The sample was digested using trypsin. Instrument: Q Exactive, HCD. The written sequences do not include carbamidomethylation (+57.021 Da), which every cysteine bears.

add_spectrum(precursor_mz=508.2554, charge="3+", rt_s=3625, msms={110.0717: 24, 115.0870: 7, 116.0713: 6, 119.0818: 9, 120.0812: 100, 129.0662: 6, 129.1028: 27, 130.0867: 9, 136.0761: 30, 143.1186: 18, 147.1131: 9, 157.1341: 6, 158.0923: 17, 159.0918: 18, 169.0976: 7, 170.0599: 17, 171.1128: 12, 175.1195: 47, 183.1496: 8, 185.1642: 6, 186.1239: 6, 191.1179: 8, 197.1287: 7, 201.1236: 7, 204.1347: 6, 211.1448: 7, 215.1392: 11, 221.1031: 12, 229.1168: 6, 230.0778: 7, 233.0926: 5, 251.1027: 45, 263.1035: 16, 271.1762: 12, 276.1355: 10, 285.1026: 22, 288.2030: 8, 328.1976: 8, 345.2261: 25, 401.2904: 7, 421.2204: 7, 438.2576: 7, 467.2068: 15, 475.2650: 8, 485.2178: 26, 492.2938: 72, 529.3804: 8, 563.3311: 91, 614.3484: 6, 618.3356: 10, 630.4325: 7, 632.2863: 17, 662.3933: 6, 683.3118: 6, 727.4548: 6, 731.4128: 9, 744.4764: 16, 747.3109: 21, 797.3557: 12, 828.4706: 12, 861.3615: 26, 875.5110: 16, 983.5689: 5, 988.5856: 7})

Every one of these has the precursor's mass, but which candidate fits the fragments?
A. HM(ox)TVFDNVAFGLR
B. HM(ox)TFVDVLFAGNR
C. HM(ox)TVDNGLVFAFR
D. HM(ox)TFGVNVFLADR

A; HM(ox)TVFDNVAFGLR. Count of matched b and y ions: 11 for A, 4 for B, 3 for C and 2 for D.

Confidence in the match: 99%
Marked peaks: 175.1195 is y1 | 288.2030 is y2 | 345.2261 is y3 | 492.2938 is y4 | 563.3311 is y5 | 662.3933 is y6 | 285.1026 is b2 | 485.2178 is b4 | 632.2863 is b5 | 747.3109 is b6 | 861.3615 is b7 | 158.0923 is y1-NH3 | 271.1762 is y2-NH3 | 328.1976 is y3-NH3 | 475.2650 is y4-NH3 | 221.1031 is b2-CH4SO | 421.2204 is b4-CH4SO | 467.2068 is b4-H2O | 683.3118 is b6-CH4SO | 797.3557 is b7-CH4SO | 143.1186 is internal-VA-CO | 171.1128 is internal-VA | 201.1236 is internal-TV | 230.0778 is internal-DN | 263.1035 is internal-FD | 276.1355 is internal-AFG | 110.0717 is immonium H | 120.0812 is immonium F